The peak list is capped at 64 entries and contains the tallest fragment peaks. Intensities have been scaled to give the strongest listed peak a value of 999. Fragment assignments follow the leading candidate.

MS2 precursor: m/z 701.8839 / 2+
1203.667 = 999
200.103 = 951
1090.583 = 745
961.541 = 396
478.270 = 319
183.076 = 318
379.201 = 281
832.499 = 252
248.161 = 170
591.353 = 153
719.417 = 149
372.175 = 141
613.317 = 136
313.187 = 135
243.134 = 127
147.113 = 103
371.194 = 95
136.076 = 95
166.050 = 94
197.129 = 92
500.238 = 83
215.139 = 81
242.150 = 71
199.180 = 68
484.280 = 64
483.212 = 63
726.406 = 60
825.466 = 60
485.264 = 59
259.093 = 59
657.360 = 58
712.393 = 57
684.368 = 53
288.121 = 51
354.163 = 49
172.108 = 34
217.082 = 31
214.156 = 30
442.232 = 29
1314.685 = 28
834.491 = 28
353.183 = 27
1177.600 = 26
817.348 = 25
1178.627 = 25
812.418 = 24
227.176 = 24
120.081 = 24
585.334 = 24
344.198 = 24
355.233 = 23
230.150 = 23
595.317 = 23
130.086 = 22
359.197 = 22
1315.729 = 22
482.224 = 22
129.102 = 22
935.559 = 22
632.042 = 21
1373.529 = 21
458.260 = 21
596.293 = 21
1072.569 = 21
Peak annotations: 147.11 [y1], 248.16 [y2], 379.20 [y3], 478.27 [y4], 591.35 [y5], 719.42 [y6], 832.50 [y7], 961.54 [y8], 1090.58 [y9], 1203.67 [y10], 200.10 [b2], 313.19 [b3], 442.23 [b4], 812.42 [b7], 129.10 [y1-H2O], 130.09 [y1-NH3], 230.15 [y2-H2O], 1072.57 [y9-H2O], 657.36 [y11-H2O 2+], 183.08 [b2-NH3], 172.11 [a2], 214.16 [int. QL-CO], 215.14 [int. LE-CO], 242.15 [int. QL], 243.13 [int. LE], 259.09 [int. EE], 344.20 [int. IVM], 353.18 [int. QLE-H2O], 355.23 [int. LQI], 371.19 [int. QLE], 372.18 [int. LEE], 484.28 [int. ELQI], 485.26 [int. LEEL], 500.24 [int. QLEE]
Best hit: AQLEELQIVMTK [99%]
Share of listed intensity explained: 82% | Protein match: Myosin heavy chain, non-muscle isoform X1 (LOC113492215, A0A7E5VAS2) | Taxon: Trichoplusia ni

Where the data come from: Species in the dataset: Spodoptera frugiperda and Trichoplusia ni. The protease used was trypsin. Fragment m/z values are singly charged equivalents where a charge could be assigned, and as recorded otherwise.